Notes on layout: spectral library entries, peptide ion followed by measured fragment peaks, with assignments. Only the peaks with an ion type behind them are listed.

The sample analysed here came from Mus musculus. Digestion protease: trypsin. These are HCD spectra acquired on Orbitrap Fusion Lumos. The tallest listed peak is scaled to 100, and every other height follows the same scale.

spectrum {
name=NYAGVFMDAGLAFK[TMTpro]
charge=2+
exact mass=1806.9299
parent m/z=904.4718
m/e,Int.,label
120.08,28,Imm-F
136.08,27,Imm-Y
228.13,11,int(AGV)
244.09,10,int(DAG)
250.12,62,a2
261.09,10,b2-17
278.11,69,b2
304.17,12,int(GVF)
305.21,26,cleaved tag
331.14,10,b3-18
332.12,13,b3-17
349.15,26,b3
389.14,19,b4-17
406.17,31,b4
451.32,100,y1
488.21,9,b5-17
598.39,80,y2
669.43,88,y3
782.51,16,y4
839.53,52,y5
910.57,37,y6
1025.59,30,y7
1156.63,20,y8
1303.71,27,y9
}
Confidence in the match: 99%

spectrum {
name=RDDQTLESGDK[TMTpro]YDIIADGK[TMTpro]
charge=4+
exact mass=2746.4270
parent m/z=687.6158
m/e,Int.,label
136.08,9,Imm-Y
279.10,4,int(YD)
299.63,4,b5-18(2+)
305.21,9,cleaved tag
356.18,3,b6-18(2+)
387.16,8,b3
451.32,9,y1
508.34,37,y2
515.22,5,b4
598.26,6,b5-18
605.36,8,y3-18
616.27,18,b5
623.37,36,y3
676.40,3,y4-18
692.39,3,int(SGDK[TMTpro])
694.41,33,y4
701.36,3,a6
711.40,8,y14(3+)
729.35,16,b6
775.39,22,b11(2+)
807.49,8,y5
826.43,4,int(DK[TMTpro]YD)
856.93,7,b12(2+)
858.40,16,b7
905.43,5,b13-18(2+)
914.44,100,b13(2+)
945.43,3,b8
970.98,22,b14(2+)
1027.52,3,b15(2+)
1117.48,7,b10
}
Confidence in the match: 99%

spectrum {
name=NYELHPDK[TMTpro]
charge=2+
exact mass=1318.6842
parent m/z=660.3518
m/e,Int.,label
110.07,49,Imm-H
136.08,5,Imm-Y
223.16,8,int(LH-28)
235.12,5,int(HP)
250.12,18,a2
251.15,9,int(LH)
261.09,7,b2-17
278.11,46,b2
305.21,8,cleaved tag
380.19,4,int(ELH)
390.13,4,b3-17
391.73,7,y4-18(2+)
400.73,10,y4(2+)
407.16,36,b3
451.32,36,y1
520.24,5,b4
566.35,16,y2
629.30,9,a5
657.30,7,b5
663.40,100,y3
782.45,4,y4-18
800.46,5,y4
}
Confidence in the match: 99%